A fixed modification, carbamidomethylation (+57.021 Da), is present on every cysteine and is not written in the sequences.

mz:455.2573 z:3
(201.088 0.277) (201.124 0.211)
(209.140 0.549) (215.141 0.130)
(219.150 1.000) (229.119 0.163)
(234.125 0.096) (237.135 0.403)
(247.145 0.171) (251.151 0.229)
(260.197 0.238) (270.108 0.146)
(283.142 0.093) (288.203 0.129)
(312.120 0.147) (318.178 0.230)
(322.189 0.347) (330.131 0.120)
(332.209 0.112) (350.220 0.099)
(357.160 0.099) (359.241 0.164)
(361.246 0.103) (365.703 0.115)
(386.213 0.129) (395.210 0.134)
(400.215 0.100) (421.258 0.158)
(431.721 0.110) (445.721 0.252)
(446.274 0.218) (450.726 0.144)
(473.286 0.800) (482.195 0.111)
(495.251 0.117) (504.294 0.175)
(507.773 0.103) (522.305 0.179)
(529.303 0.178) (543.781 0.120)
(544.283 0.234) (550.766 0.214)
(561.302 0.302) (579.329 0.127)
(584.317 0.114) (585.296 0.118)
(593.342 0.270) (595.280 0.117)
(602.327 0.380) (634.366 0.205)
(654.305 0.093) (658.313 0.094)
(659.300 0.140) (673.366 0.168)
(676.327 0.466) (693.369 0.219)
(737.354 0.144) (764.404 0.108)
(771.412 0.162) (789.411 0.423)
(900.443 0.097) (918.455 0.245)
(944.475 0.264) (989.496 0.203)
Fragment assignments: y(2) at 260.197; y(3) at 361.246; y(5) at 634.366; y(6) at 771.412; y(6)++ at 386.213; y(9)++ at 507.773; b(2) at 237.135; b(3) at 350.220; b(5) at 522.305; b(6) at 593.342; b(7)++ at 365.703; b(8)++ at 445.721; b(3)-H2O at 332.209; b(5)-H2O at 504.294; b(10)-H2O++ at 543.781; a(2) at 209.140
Plausible peptides:
  HVITAAHCITLK, 99%
Molecular formula: C60H102N18O16S | Precursor mass error: +4.3 ppm | Bond coverage: 8 of 11 | Protein: Serine proteinase stubble-like isoform X1 (LOC113515016, A0A6J1WRM7) | Residues: 381-392 | Residues the ladder does not order: H1-V2, T4-A5, L11-K12

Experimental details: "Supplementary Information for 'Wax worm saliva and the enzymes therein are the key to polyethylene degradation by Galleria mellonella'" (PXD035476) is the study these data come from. The sample material stems from Galleria mellonella. Sample conditions: material: saliva; time: larva; medium: beeswax. Cleavage enzyme: trypsin. Measurements were performed with Q Exactive HF as the instrument.